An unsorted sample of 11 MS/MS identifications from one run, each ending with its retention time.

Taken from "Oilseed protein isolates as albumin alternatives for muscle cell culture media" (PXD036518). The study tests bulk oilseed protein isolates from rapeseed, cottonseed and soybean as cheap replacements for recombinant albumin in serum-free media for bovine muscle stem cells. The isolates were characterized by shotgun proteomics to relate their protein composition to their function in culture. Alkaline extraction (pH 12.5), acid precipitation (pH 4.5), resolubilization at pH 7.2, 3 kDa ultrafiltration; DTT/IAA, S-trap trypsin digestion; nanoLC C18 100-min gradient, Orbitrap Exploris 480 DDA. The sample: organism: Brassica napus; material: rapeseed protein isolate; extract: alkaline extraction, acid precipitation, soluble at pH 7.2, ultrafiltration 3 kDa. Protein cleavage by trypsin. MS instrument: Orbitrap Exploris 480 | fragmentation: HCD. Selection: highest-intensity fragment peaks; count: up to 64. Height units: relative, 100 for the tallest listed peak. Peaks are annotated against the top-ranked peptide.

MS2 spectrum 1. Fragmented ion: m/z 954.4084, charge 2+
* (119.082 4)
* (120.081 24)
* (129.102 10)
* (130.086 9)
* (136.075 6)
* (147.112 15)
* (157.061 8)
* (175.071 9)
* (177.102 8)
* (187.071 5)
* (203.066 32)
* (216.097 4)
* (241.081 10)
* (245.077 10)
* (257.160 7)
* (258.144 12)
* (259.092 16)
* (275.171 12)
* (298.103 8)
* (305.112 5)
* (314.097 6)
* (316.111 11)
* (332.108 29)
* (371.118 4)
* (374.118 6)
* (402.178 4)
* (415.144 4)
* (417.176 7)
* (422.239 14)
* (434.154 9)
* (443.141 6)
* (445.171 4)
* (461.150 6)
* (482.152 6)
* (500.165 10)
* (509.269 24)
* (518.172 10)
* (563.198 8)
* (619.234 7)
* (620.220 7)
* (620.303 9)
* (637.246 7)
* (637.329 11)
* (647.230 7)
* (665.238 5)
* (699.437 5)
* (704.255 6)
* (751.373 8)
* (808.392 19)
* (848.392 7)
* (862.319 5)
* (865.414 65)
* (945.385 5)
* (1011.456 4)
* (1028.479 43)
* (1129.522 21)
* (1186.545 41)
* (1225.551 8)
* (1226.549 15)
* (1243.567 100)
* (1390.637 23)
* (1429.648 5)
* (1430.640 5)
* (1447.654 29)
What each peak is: 147.112 -> y1 +K, 275.171 -> y2 +Q, 422.239 -> y3 +F, 509.269 -> y4 +S, 637.329 -> y5 +Q, 751.373 -> y6 +N, 808.392 -> y7 +G, 865.414 -> y8 +G, 1028.479 -> y9 +Y, 1129.522 -> y10 +T, 1186.545 -> y11 +G, 1243.567 -> y12 +G, 1390.637 -> y13 +F, 1447.654 -> y14 +G, 203.066 -> b2 +SD, 332.108 -> b3 +E, 461.150 -> b4 +E, 518.172 -> b5 +G, 665.238 -> b6 +F, 129.102 -> y1-18, 130.086 -> y1-17, 257.160 -> y2-18, 258.144 -> y2-17, 620.303 -> y5-17, 848.392 -> y8-17, 1011.456 -> y9-17, 1225.551 -> y12-18, 1226.549 -> y12-17, 1429.648 -> y14-18, 1430.640 -> y14-17, 314.097 -> b3-18, 443.141 -> b4-18, 500.165 -> b5-18, 647.230 -> b6-18, 704.255 -> b7-18, 862.319 -> b9-18, 175.071 -> a2, 637.246 -> a6, 187.071 -> int. EG, 216.097 -> int. QS, 241.081 -> int. EE-18, 245.077 -> int. DE, 259.092 -> int. EE, 298.103 -> int. EEG-18, 316.111 -> int. EEG, 374.118 -> int. DEE, 120.081 -> imm(F), 136.075 -> imm(Y)
Top candidate: SDEEGFGGTYGGNQSFQK (prob. 0.99)
RT (min): 41.5

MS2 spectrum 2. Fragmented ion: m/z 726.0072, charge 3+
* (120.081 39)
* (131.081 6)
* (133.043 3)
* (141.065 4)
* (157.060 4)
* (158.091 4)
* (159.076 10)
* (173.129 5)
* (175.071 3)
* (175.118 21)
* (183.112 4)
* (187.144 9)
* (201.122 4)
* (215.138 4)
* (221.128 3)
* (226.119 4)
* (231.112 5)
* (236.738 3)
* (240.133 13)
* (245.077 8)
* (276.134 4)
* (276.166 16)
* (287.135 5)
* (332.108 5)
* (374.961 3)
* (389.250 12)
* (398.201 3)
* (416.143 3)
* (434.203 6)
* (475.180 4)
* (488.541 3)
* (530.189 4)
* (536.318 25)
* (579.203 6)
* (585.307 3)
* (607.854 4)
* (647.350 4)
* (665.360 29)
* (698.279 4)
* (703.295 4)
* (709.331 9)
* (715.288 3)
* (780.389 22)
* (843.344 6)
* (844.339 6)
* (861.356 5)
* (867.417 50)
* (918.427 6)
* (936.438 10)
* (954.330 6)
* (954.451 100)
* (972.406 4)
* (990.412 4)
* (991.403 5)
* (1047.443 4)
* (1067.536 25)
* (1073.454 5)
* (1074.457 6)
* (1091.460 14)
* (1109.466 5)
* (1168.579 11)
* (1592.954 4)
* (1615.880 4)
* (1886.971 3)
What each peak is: 175.118 -> y1 +R, 276.166 -> y2 +T, 389.250 -> y3 +I, 536.318 -> y4 +F, 665.360 -> y5 +E, 780.389 -> y6 +D, 867.417 -> y7 +S, 954.451 -> y8 +S, 1067.536 -> y9 +L, 1168.579 -> y10 +T, 159.076 -> b2 +GT, 861.356 -> b9, 1109.466 -> b11 +FT, 158.091 -> y1-17, 647.350 -> y5-18, 936.438 -> y8-18, 141.065 -> b2-18, 240.133 -> b3-18, 398.201 -> b5-18, 715.288 -> b8-17, 843.344 -> b9-18, 990.412 -> b10-18, 991.403 -> b10-17, 1091.460 -> b11-18, 131.081 -> a2, 157.060 -> int. SS-18, 173.129 -> int. TV-28, 175.071 -> int. SS, 183.112 -> int. TV-18, 187.144 -> int. TL-28, 201.122 -> int. TV, 215.138 -> int. TL, 245.077 -> int. DE, 332.108 -> int. SDE, 120.081 -> imm(F)
Top candidate: GTVGTNSDEFTLSSDEFITR (prob. 0.99)
RT (min): 54.7

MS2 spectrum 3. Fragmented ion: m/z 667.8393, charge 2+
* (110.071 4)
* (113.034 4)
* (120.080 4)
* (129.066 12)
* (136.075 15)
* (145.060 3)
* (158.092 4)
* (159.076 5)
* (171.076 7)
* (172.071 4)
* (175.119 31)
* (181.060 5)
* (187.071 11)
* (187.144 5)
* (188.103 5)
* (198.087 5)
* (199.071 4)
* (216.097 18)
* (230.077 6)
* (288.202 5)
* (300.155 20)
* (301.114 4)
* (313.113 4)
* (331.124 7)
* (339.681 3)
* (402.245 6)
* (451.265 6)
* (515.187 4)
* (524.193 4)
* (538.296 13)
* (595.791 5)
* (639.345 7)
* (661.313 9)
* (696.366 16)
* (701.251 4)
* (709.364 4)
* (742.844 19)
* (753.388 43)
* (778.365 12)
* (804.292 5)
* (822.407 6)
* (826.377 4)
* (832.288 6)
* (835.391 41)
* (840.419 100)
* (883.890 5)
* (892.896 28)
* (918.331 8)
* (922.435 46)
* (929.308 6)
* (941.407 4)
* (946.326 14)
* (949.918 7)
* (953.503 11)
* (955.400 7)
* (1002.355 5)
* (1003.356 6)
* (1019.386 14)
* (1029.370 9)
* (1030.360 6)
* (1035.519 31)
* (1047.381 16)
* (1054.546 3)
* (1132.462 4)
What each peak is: 175.119 -> y1 +R, 402.245 -> y3 +QV, 922.435 -> y8, 1035.519 -> y9 +L, 187.071 -> b2 +DA, 300.155 -> b3 +I, 158.092 -> y1-17, 159.076 -> a2, 120.080 -> imm(F)
Top candidate: DAILSGNFDQVR (prob. 0.99)
RT (min): 50.0

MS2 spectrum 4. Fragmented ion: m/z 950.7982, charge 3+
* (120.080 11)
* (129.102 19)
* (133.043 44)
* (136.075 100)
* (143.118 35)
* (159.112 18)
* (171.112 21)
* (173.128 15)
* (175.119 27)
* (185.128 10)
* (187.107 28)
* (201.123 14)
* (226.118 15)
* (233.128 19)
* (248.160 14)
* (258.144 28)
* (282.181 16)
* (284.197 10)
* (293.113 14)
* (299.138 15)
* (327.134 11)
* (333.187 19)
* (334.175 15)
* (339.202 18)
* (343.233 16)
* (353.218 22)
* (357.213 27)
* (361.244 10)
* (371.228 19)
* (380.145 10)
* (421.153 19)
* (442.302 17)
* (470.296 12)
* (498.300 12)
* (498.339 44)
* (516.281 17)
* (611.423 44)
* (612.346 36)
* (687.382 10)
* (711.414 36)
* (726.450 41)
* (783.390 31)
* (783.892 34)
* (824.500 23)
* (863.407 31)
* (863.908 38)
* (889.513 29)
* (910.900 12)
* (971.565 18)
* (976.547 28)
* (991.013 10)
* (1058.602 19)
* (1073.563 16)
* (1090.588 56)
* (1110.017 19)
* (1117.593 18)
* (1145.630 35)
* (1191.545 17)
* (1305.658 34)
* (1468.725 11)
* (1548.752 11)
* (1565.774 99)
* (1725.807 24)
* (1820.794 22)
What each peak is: 248.160 -> y2 +TK, 361.244 -> y3 +L, 498.300 -> y4 +H, 612.346 -> y5 +N, 711.414 -> y6 +V, 824.500 -> y7 +I, 971.565 -> y8 +F, 1058.602 -> y9 +S, 1145.630 -> y10 +S, 1305.658 -> y11 +C[+57.0215], 1468.725 -> y12 +Y, 1565.774 -> y13 +P, 783.390 -> y13^2, 1725.807 -> y14 +C[+57.0215], 863.407 -> y14^2, 187.107 -> b2 +VS, 357.213 -> b4 +LG, 470.296 -> b5 +L, 129.102 -> y1-18, 343.233 -> y3-18, 1548.752 -> y13-17, 282.181 -> b3-18, 339.202 -> b4-18, 159.112 -> a2, 442.302 -> a5, 143.118 -> int. LG-28, 171.112 -> int. LG, 173.128 -> int. SL-28, 201.123 -> int. SL, 258.144 -> int. SLG, 284.197 -> int. LGL, 293.113 -> int. YE, 299.138 -> int. YY-28, 327.134 -> int. YY, 334.175 -> int. GLY, 371.228 -> int. SLGL, 380.145 -> int. YES, 421.153 -> int. C[+57.0215]PY, 120.080 -> imm(F), 133.043 -> imm(C(cam)), 136.075 -> imm(Y), 783.892 -> y13^2 13C, 863.908 -> y14^2 13C
Top candidate: VSLGLYYESLC[+57.0215]PYC[+57.0215]SSFIVNHLTK (prob. 0.99)
RT (min): 60.5

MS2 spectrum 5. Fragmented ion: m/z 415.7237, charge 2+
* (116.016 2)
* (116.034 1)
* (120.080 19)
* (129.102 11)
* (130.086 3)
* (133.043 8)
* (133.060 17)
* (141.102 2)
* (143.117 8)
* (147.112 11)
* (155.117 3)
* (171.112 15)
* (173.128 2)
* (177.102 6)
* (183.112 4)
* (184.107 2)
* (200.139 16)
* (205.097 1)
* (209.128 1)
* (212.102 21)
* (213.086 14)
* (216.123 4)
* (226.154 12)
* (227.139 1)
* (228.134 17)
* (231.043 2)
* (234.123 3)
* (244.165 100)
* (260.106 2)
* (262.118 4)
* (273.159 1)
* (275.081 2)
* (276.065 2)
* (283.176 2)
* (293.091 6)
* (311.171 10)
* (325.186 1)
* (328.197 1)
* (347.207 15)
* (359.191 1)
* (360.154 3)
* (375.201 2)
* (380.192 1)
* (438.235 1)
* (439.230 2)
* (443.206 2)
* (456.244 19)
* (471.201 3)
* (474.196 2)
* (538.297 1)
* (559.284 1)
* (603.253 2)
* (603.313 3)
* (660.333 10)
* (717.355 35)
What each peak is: 147.112 -> y1 +K, 244.165 -> y2 +P, 359.191 -> y3 +D, 456.244 -> y4 +P, 603.313 -> y5 +F, 660.333 -> y6 +G, 717.355 -> y7 +G, 171.112 -> b2 +LG, 228.134 -> b3 +G, 375.201 -> b4 +F, 129.102 -> y1-18, 130.086 -> y1-17, 226.154 -> y2-18, 227.139 -> y2-17, 438.235 -> y4-18, 143.117 -> a2, 200.139 -> a3, 347.207 -> a4, 177.102 -> int. GF-28, 205.097 -> int. GF, 213.086 -> int. PD, 262.118 -> int. GGF, 360.154 -> int. FPD, 120.080 -> imm(F)
Top candidate: LGGFPDPK (prob. 0.99)
RT (min): 40.1

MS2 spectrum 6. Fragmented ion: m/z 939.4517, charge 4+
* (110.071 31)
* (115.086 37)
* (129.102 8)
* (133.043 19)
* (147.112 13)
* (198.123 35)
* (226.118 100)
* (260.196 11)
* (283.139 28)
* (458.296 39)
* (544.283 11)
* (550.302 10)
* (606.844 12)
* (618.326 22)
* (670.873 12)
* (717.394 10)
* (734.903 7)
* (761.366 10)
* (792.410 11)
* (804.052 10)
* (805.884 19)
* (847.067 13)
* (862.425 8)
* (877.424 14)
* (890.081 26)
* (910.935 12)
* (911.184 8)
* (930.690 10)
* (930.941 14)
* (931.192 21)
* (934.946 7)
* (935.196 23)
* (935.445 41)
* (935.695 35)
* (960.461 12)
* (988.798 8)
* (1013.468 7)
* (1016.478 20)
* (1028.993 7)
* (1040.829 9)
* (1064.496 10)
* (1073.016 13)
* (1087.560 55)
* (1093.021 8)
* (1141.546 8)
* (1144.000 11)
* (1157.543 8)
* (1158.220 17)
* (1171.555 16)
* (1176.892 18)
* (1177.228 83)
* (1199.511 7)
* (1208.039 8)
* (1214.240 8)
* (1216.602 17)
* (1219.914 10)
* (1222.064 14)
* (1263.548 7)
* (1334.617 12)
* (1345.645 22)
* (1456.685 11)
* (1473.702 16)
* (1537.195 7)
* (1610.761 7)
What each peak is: 147.112 -> y1 +K, 260.196 -> y2 +L, 458.296 -> y4 +PT, 618.326 -> y5 +C[+57.0215], 717.394 -> y6 +V, 877.424 -> y7 +C[+57.0215], 1087.560 -> y9 +PL, 544.283 -> y9^2, 1216.602 -> y10 +E, 1345.645 -> y11 +E, 1473.702 -> y12 +Q, 1610.761 -> y13 +H, 805.884 -> y13^2, 862.425 -> y14^2 +L, 1144.000 -> y18^2, 1208.039 -> y19^2 +Q, 1158.220 -> y28^3, 1177.228 -> y29^3 +G, 1219.914 -> y30^3 +Q, 226.118 -> b2 +PQ, 283.139 -> b3 +G, 792.410 -> b7, 550.302 -> b10^2 +PPL, 606.844 -> b11^2 +L, 670.873 -> b12^2 +Q, 734.903 -> b13^2 +Q, 1016.478 -> b17^2, 1073.016 -> b18^2 +L, 1141.546 -> b19^2 +H, 761.366 -> b19^3, 804.052 -> b20^3 +Q, 847.067 -> b21^3 +E, 1334.617 -> b22^2 +E, 890.081 -> b22^3, 1013.468 -> b25^3 +PLC[+57.0215], 129.102 -> y1-18, 1456.685 -> y12-17, 1199.511 -> y19-17^2, 1263.548 -> y20-17^2, 1064.496 -> b18-17^2, 198.123 -> a2, 934.946 -> p-18^4, 935.196 -> p-17^4, 110.071 -> imm(H), 133.043 -> imm(C(cam)), 935.445 -> p-17^4 13C, 935.695 -> p-17^4 13C2
Top candidate: PQGPQQRPPLLQQC[+57.0215]C[+57.0215]NELHQEEPLC[+57.0215]VC[+57.0215]PTLK (prob. 0.99)
RT (min): 46.6

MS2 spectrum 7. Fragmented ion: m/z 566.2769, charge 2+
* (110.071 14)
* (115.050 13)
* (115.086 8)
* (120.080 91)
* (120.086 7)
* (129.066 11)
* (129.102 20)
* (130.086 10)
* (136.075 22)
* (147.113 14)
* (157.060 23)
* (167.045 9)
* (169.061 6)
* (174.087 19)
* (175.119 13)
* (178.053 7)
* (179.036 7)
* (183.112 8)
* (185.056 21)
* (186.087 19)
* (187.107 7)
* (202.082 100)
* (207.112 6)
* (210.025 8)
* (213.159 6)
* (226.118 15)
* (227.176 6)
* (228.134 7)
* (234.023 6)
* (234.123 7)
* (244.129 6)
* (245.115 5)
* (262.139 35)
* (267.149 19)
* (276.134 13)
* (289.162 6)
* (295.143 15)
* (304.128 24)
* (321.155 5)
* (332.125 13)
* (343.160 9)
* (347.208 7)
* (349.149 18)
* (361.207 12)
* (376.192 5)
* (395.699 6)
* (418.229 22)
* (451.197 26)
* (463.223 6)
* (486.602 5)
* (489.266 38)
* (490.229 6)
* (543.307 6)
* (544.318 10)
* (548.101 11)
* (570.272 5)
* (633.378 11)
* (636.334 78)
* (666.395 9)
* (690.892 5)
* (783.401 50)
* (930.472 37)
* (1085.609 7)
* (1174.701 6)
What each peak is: 147.113 -> y1 +K, 262.139 -> y2 +D, 361.207 -> y3 +V, 418.229 -> y4 +G, 489.266 -> y5 +A, 636.334 -> y6 +F, 783.401 -> y7 +F, 930.472 -> y8 +F, 202.082 -> b2 +SN, 349.149 -> b3 +F, 129.102 -> y1-18, 130.086 -> y1-17, 244.129 -> y2-18, 245.115 -> y2-17, 185.056 -> b2-17, 332.125 -> b3-17, 174.087 -> a2, 321.155 -> a3, 129.066 -> int. AG, 228.134 -> int. AGV, 267.149 -> int. FF-28, 276.134 -> int. FAG, 295.143 -> int. FF, 343.160 -> int. AGVD, 120.080 -> imm(F)
Top candidate: SNFFFAGVDK (prob. 0.99)
RT (min): 51.4

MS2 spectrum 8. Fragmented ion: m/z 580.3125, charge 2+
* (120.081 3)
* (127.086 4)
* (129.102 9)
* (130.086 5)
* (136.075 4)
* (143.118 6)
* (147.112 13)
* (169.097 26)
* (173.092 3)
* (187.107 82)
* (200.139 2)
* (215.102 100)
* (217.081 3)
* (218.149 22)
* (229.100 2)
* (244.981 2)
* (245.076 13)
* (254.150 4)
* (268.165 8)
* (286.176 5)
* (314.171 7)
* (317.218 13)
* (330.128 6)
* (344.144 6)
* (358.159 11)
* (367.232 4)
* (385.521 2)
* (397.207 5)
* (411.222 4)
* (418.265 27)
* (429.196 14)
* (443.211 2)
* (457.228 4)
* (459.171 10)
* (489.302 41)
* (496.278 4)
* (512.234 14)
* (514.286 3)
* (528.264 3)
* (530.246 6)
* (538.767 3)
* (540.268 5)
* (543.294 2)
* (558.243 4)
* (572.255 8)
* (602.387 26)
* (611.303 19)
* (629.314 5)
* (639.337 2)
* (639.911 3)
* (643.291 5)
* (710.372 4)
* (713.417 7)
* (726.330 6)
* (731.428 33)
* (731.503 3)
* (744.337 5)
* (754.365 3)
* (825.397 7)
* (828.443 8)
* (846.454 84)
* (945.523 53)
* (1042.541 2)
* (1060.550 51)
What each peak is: 147.112 -> y1 +K, 218.149 -> y2 +A, 317.218 -> y3 +V, 418.265 -> y4 +T, 489.302 -> y5 +A, 602.387 -> y6 +L, 731.428 -> y7 +E, 846.454 -> y8 +D, 945.523 -> y9 +V, 1060.550 -> y10 +D, 215.102 -> b2 +VD, 314.171 -> b3 +V, 429.196 -> b4 +D, 558.243 -> b5 +E, 129.102 -> y1-18, 130.086 -> y1-17, 200.139 -> y2-18, 713.417 -> y7-18, 828.443 -> y8-18, 1042.541 -> y10-18, 825.397 -> b8-18, 187.107 -> a2, 286.176 -> a3, 530.246 -> a5, 173.092 -> int. AT, 217.081 -> int. DE-28, 245.076 -> int. DE, 330.128 -> int. DVD, 344.144 -> int. VDE, 358.159 -> int. DEL, 457.228 -> int. VDEL, 459.171 -> int. DVDE
Top candidate: VDVDELATVAK (prob. 0.99)
RT (min): 47.6

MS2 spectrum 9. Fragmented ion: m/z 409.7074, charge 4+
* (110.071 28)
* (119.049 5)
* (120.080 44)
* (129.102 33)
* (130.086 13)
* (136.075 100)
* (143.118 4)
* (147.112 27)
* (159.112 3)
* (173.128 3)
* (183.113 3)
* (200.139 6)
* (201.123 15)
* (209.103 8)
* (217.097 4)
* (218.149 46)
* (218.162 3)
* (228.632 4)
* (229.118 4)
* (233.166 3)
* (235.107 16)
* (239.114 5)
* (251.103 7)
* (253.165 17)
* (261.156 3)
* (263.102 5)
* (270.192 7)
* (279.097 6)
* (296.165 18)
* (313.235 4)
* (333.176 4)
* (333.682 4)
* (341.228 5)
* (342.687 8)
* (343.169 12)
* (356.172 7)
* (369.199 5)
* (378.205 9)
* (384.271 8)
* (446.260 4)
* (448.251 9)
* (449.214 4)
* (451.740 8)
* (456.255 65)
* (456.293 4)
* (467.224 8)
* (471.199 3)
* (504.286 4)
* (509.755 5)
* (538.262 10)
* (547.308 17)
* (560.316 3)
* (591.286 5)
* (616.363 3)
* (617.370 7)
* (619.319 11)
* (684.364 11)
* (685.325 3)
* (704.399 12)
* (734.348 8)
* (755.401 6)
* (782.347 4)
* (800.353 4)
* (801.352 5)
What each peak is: 147.112 -> y1 +K, 218.149 -> y2 +A, 333.176 -> y3 +D, 446.260 -> y4 +L, 547.308 -> y5 +T, 684.364 -> y6 +H, 342.687 -> y6^2, 755.401 -> y7 +A, 378.205 -> y7^2, 451.740 -> y8^2 +F, 270.192 -> b2 +LR, 341.228 -> b3 +A, 456.255 -> b4 +D, 228.632 -> b4^2, 619.319 -> b5 +Y, 734.348 -> b6 +D, 129.102 -> y1-18, 130.086 -> y1-17, 200.139 -> y2-18, 201.123 -> y2-17, 333.682 -> y6-18^2, 369.199 -> y7-18^2, 253.165 -> b2-17, 313.235 -> a3, 209.103 -> int. AH, 229.118 -> int. LD, 235.107 -> int. DF-28, 239.114 -> int. HT, 251.103 -> int. DY-28, 263.102 -> int. DF, 279.097 -> int. DY, 343.169 -> int. RAD, 356.172 -> int. FAH, 467.224 -> int. HTLD, 471.199 -> int. DFAH, 110.071 -> imm(H), 120.080 -> imm(F), 136.075 -> imm(Y)
Top candidate: LRADYDFAHTLDAK (prob. 0.99)
RT (min): 41.4

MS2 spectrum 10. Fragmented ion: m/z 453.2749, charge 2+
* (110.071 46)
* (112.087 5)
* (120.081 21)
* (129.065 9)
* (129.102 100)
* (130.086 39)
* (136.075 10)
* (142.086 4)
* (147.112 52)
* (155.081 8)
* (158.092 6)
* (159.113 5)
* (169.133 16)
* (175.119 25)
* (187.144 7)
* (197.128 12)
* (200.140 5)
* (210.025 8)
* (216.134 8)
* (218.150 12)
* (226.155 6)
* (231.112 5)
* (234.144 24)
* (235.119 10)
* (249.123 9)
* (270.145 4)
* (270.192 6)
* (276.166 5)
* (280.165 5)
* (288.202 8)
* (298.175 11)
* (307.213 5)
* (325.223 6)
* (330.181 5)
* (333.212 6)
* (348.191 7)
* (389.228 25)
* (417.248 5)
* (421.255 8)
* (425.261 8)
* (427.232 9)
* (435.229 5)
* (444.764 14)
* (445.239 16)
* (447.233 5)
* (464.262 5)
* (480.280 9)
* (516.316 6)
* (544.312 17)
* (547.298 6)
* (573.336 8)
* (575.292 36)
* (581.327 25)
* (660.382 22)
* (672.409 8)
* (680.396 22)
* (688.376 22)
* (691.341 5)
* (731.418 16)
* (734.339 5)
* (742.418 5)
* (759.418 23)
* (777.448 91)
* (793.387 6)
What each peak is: 147.112 -> y1 +K, 234.144 -> y2 +S, 333.212 -> y3 +V, 480.280 -> y4 +F, 581.327 -> y5 +T, 680.396 -> y6 +V, 777.448 -> y7 +P, 389.228 -> y7^2, 226.155 -> b2 +KP, 325.223 -> b3 +V, 573.336 -> b5 +TF, 672.409 -> b6 +V, 129.102 -> y1-18, 130.086 -> y1-17, 216.134 -> y2-18, 307.213 -> b3-18, 742.418 -> b7-17, 444.764 -> p-17^2, 280.165 -> int. PVT-18, 298.175 -> int. PVT, 330.181 -> int. VTF-18, 348.191 -> int. VTF, 544.312 -> int. PVTFV, 120.081 -> imm(F)
Top candidate: KPVTFVSK (prob. 0.99)
RT (min): 30.9

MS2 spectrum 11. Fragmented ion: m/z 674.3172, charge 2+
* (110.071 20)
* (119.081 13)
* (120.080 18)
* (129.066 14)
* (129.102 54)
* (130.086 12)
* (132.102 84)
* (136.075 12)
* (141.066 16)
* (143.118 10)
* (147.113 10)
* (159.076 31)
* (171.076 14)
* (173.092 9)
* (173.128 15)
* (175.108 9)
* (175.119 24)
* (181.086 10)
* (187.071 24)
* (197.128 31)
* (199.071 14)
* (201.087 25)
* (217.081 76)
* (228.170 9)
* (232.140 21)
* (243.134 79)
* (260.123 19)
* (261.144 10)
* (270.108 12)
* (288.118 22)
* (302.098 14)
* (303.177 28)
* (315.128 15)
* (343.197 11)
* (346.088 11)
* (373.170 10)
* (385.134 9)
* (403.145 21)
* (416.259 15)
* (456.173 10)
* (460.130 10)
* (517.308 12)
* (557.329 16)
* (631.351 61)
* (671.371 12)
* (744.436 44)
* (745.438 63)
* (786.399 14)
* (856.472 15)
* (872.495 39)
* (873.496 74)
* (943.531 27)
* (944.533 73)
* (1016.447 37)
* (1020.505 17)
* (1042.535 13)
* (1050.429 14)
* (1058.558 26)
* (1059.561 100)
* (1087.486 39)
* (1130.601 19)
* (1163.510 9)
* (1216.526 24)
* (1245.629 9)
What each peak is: 132.102 -> y1 +L, 261.144 -> y2 +E, 228.170 -> b2 +VK, 343.197 -> b3 +D, 557.329 -> b5 +TL, 671.371 -> b6 +N, 786.399 -> b7 +D, 1016.447 -> b9 +DD, 1087.486 -> b10 +A, 1216.526 -> b11 +E, 243.134 -> y2-18, 302.098 -> int. DDA, 346.088 -> int. DDD, 460.130 -> int. NDDD
Top candidate: VKDTLNDDDAEL (prob. 0.99)
RT (min): 41.7